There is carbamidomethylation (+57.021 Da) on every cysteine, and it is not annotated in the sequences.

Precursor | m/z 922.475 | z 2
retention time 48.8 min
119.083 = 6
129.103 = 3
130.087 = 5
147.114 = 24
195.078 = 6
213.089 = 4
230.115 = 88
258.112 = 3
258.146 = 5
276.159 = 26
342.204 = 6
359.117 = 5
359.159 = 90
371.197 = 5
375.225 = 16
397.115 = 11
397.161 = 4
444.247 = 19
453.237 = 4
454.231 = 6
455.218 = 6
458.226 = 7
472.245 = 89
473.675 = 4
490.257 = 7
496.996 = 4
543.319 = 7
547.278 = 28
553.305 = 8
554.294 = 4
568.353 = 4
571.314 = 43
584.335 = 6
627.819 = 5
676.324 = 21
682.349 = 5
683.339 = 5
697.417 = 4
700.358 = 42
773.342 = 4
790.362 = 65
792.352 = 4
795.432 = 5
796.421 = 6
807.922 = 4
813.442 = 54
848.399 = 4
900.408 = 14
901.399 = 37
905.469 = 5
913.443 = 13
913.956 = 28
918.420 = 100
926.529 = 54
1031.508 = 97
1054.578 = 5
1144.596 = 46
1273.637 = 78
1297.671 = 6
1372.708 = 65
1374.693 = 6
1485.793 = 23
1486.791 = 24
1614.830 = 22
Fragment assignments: 147.114 y1, 276.159 y2, 375.225 y3, 490.257 y4, 547.278 y5, 676.324 y6, 790.362 y7, 918.420 y8, 1031.508 y9, 1144.596 y10, 1273.637 y11, 1372.708 y12, 1485.793 y13, 1614.830 y14, 807.922 y14++, 230.115 b2, 359.159 b3, 472.245 b4, 571.314 b5, 700.358 b6, 813.442 b7, 926.529 b8, 1054.578 b9, 1297.671 b11, 129.103 y1-H2O, 130.087 y1-NH3, 258.146 y2-H2O, 773.342 y7-NH3, 900.408 y8-H2O, 901.399 y8-NH3, 213.089 b2-NH3, 454.231 b4-H2O, 455.218 b4-NH3, 553.305 b5-H2O, 554.294 b5-NH3, 682.349 b6-H2O, 683.339 b6-NH3, 795.432 b7-H2O, 796.421 b7-NH3, 444.247 a4, 543.319 a5, 913.956 precursor-NH3++, 258.112 int QE, 342.204 int EIV, 371.197 int QEI, 1486.791 y13 iso1
Candidate sequences:
* TQEIVELIQNEGDVEK (confident, 99%)
Calculated mass: 1842.9211 Da | Backbone bonds with an ion: 14 of 15 | From protein: Sulfotransferase 1C4 (SULT1C4, O75897) | Residues: 61-76 | Measured neutral mass: 1842.935 Da | Order taken from the database: T1-Q2

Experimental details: Taxonomy: Homo sapiens. The data were collected using HCD fragmentation.